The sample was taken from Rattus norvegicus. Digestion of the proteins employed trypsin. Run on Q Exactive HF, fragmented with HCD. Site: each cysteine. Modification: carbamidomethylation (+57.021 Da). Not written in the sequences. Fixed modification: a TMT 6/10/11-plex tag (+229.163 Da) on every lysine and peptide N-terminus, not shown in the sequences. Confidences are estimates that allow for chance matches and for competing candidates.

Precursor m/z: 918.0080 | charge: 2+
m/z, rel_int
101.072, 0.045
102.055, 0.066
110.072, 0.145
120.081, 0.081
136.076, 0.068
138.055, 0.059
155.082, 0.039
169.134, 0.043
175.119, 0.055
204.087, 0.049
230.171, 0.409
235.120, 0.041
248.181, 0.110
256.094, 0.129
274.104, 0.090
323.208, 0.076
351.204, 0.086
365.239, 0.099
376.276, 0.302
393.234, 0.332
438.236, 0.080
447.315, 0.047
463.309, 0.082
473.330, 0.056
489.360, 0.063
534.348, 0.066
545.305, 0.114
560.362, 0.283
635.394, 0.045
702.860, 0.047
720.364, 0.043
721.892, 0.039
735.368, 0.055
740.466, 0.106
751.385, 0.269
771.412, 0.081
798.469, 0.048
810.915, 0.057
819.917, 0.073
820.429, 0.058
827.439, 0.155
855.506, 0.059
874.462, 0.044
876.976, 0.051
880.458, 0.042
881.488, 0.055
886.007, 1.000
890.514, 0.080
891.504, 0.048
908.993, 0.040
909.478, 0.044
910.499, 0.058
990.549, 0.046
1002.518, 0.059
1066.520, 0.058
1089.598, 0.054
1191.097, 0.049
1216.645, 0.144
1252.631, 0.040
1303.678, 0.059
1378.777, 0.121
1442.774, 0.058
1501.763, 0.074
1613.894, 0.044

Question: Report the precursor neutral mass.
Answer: 1834.001 Da, from (m/z − 1.00728) × 2.

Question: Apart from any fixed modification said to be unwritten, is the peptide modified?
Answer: Yes. The peptide carries the following: oxidation on M7.

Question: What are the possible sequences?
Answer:
* YPLSSLM[Oxidation]YTASK (near certain)

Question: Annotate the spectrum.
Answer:
- 136.076: immonium Y
- 230.171: intact tag
- 365.239: a1
- 376.276: y1
- 393.234: b1
- 463.309: y2
- 534.348: y3
- 635.394: y4
- 721.892: y11 2+
- 798.469: y5
- 881.488: y6-CH4SO
- 886.007: p-CH4SO 2+
- 890.514: b6
- 908.993: p-H2O 2+
- 1378.777: y11-CH4SO
- 1442.774: y11

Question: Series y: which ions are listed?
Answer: y1, y2, y3, y4, y5 and y11.

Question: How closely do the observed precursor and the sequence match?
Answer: m/z calculated: 918.0049. Resulting error: +3.4 ppm.

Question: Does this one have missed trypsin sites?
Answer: Count: 0.